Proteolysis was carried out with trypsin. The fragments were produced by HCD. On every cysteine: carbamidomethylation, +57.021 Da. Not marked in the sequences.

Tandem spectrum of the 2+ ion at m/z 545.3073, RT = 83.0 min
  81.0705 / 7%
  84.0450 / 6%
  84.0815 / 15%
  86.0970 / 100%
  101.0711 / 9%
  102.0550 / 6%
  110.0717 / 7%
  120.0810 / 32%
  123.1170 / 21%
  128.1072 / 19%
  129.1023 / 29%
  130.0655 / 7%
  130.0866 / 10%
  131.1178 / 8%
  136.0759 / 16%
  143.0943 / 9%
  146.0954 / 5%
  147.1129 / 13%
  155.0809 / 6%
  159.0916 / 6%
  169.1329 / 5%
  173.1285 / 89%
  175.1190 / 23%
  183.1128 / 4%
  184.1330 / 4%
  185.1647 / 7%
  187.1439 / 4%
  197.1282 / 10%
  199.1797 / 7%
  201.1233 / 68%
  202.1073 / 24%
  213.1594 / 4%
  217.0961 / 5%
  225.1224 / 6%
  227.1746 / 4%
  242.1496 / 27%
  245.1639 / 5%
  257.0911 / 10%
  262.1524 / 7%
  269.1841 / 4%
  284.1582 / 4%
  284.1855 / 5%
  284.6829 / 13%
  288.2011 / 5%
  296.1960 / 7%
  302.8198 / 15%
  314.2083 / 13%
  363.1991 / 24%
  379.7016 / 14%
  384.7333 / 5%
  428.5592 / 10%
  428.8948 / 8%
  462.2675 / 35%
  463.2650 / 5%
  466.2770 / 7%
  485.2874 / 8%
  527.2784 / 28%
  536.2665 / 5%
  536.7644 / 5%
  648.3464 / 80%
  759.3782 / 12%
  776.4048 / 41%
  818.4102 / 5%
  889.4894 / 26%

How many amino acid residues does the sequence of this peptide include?
9 residues long.

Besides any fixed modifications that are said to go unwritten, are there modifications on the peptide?
No modification to report.

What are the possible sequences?
SLLQWVTSR [99%]

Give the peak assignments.
* 175.1190 = y1
* 262.1524 = y2
* 363.1991 = y3
* 462.2675 = y4
* 648.3464 = y5
* 776.4048 = y6
* 889.4894 = y7
* 201.1233 = b2
* 314.2083 = b3
* 759.3782 = y6-NH3
* 379.7016 = y6-H2O++
* 183.1128 = b2-H2O
* 296.1960 = b3-H2O
* 173.1285 = a2
* 199.1797 = int(LL-CO)
* 227.1746 = int(LL)
* 242.1496 = int(LQ)
* 84.0450 = imm Q-NH3
* 86.0970 = imm L/I
* 101.0711 = imm Q
* 159.0916 = imm W

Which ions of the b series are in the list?
b2 and b3.

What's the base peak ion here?
m/z 86.0970 is assigned as imm L/I, that is, the immonium ion of leucine or isoleucine.

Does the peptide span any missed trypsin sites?
No, none.